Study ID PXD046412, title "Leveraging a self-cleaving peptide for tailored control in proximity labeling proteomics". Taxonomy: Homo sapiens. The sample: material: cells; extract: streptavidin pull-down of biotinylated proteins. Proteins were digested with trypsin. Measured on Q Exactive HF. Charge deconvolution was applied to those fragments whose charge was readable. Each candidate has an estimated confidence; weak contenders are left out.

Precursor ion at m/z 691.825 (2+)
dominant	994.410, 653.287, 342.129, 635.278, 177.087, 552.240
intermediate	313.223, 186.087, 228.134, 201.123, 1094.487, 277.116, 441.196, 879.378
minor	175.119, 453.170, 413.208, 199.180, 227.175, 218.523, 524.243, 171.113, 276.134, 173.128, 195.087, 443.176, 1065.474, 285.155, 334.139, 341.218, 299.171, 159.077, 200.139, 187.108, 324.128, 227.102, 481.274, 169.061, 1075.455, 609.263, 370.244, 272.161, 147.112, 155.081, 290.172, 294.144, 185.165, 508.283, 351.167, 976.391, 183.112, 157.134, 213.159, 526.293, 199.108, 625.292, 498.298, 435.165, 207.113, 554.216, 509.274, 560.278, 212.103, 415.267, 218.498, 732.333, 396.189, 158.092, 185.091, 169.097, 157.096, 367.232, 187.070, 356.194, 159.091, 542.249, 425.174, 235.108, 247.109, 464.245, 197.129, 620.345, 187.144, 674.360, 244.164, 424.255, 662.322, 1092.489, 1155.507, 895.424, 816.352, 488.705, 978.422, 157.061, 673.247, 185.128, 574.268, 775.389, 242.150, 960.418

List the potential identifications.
{"HGEEVTPEDVLSA": "confident, 99%"}

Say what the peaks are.
mz,ion
159.08,y2-H2O+
169.06,internal GE-H2O
171.11,internal TP-CO
173.13,internal VT-CO
177.09,y2+
183.11,internal VT-H2O
185.17,internal VL-CO
187.07,internal GE
195.09,b2+
199.11,internal TP
201.12,internal VT
213.16,internal VL
227.10,internal PE
272.16,y3-H2O+
290.17,y3+
324.13,b3+
342.13,internal PED
425.17,a4+
435.17,b4-H2O+
441.20,internal PEDV
443.18,internal TPED
453.17,b4+
488.71,b9-H2O++
524.24,a5+
552.24,b5+
625.29,a6+
635.28,b6-H2O+
653.29,b6+
732.33,b7-H2O+
879.38,b8+
976.39,b9-H2O+
994.41,b9+